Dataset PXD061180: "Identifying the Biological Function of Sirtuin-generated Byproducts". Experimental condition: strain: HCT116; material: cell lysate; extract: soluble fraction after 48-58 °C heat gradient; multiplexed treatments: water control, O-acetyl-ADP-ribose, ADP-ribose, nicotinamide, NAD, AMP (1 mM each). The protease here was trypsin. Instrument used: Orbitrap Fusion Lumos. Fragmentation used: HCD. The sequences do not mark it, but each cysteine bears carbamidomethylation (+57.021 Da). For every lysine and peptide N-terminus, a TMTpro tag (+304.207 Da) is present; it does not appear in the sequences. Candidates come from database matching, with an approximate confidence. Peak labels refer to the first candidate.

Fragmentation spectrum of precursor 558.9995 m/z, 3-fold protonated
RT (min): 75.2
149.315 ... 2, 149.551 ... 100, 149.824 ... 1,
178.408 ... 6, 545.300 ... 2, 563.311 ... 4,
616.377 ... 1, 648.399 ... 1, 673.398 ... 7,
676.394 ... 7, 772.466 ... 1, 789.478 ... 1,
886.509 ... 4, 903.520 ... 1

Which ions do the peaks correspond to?
616.377 → y5
673.398 → y6
772.466 → y7
886.509 → y8
563.311 → b3
676.394 → b4
789.478 → b5
903.520 → b6
545.300 → b3-H2O
648.399 → a4

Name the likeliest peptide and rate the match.
NGSLINVGSLLQR (99%)